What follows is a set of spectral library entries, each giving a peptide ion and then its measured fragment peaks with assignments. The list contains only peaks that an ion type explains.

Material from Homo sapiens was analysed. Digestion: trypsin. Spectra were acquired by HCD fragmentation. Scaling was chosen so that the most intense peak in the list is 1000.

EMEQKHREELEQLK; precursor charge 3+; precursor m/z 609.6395
603.636,1000 precursor-H2O+++
591.319,762 y9++
129.102,754 y1-H2O+
147.112,555 y1+
775.353,524 b12-H2O++
711.324,480 b11-H2O++
130.086,452 y1-NH3+
522.786,405 y8++
655.367,378 y10++
783.913,362 y12++
215.139,322 int(EL-CO)
233.095,316 a2+
720.331,265 b11++
243.079,248 b2-H2O+
372.121,232 b3-H2O+
710.879,230 y11-NH3++
260.196,221 y2+
774.906,178 y12-H2O++
831.894,163 b13-H2O++
258.107,156 int(EQ)
243.133,156 int(EL)
566.625,154 y13+++
719.390,143 y11++
370.245,140 y3-H2O+
647.300,131 b10-NH3++
630.380,123 y5+
389.145,123 int(MEQ)
388.257,121 y3+
257.160,117 int(QK)
261.090,116 b2+
386.203,106 int(EQK)
Confidence: firm, 99%

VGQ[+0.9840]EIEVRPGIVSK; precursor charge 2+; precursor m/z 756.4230
984.580,1000 y9+
234.145,533 y2+
706.890,514 y13++
415.181,491 b4+
1097.666,489 y10+
912.482,451 b8+
855.542,431 y8+
316.113,388 int(GQ[+0.9840]E)
1278.691,333 b12+
286.140,322 b3+
1179.640,291 b11+
147.113,180 y1+
678.384,177 y12++
1226.717,174 y11+
1412.777,172 y13+
747.414,161 precursor-H2O++
1250.701,145 a12+
600.372,144 y6+
157.097,137 b2+
613.857,123 y11++
657.306,115 b6+
216.134,102 y2-H2O+
333.215,97 y3+
187.071,88 int(GQ[+0.9840])
Confidence: firm, 99%

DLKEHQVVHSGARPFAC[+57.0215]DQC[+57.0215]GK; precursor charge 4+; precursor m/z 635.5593
129.103,1000 y1-H2O+
201.125,673 a2+
727.323,659 y13++
110.072,525 imm. H
795.853,497 y14++
607.303,429 b11-NH3++
607.052,395 y21++++ M+1
530.904,277 y14+++
578.782,267 y20++++ M+1
606.800,257 y21++++
578.529,239 y20++++
685.314,232 y18+++
845.382,211 y15++
376.194,208 b6++
631.314,206 precursor-NH3++++
147.114,196 y1+
894.931,186 y16++
631.057,183 precursor-H2O++++
683.811,170 y12++
204.136,167 y2+
771.040,159 y20+++
101.072,146 imm. Q
623.328,122 b5+
133.045,120 imm. C(cam)
949.514,119 b8+
229.121,114 b2+
492.234,109 y4+
364.168,70 y3+
486.264,69 b4+
543.795,69 b9++
958.955,67 y17++
Confidence: firm, 99%

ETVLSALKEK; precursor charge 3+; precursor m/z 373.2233
675.407,1000 y6+
394.750,463 y7++
338.207,401 y6++
129.103,400 y1-H2O+
173.130,384 int(TV-CO)
185.166,375 int(VL-CO)
588.376,373 y5+
517.338,305 y4+
404.253,225 y3+
131.082,217 int(SA-CO)
788.493,210 y7+
201.124,202 int(TV)
213.088,156 b2-H2O+
213.161,118 int(VL)
159.077,113 int(SA)
276.157,109 y2+
258.147,96 y2-H2O+
242.187,90 int(LK)
102.056,87 a1+
294.691,87 y5++
147.114,72 y1+
183.114,65 int(TV-H2O)
444.286,63 y8++
386.243,59 y3-H2O+
272.162,57 int(LSA)
385.744,56 y7-H2O++
254.151,54 int(LSA-H2O)
657.397,51 y6-H2O+
203.104,49 a2+
371.230,49 int(LKE)
442.269,40 int(ALKE)
130.087,39 y1-NH3+
499.327,37 y4-H2O+
400.256,34 int(SALK)
259.173,31 y4++
385.248,20 int(LSAL)
353.219,19 int(LKE-H2O)
329.201,17 y6-H2O++
Confidence: firm, 99%

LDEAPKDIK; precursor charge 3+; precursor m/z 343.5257
260.196,1000 y2+
245.076,938 int(DE)
600.370,908 y5+
217.082,668 int(DE-CO)
341.180,589 int(PKD)
147.113,578 y1+
129.102,561 y1-H2O+
458.242,544 y8++
671.407,444 y6+
336.207,261 y6++
130.086,255 y1-NH3+
412.219,234 int(APKD)
226.155,219 int(PK)
454.265,167 int(PKDI)
201.123,156 a2+
300.690,139 y5++
229.117,127 b2+
391.724,123 y7-H2O++
503.320,119 y4+
316.111,107 int(DEA)
242.186,70 y2-H2O+
375.224,69 y3+
102.056,60 imm. E
Confidence: firm, 99%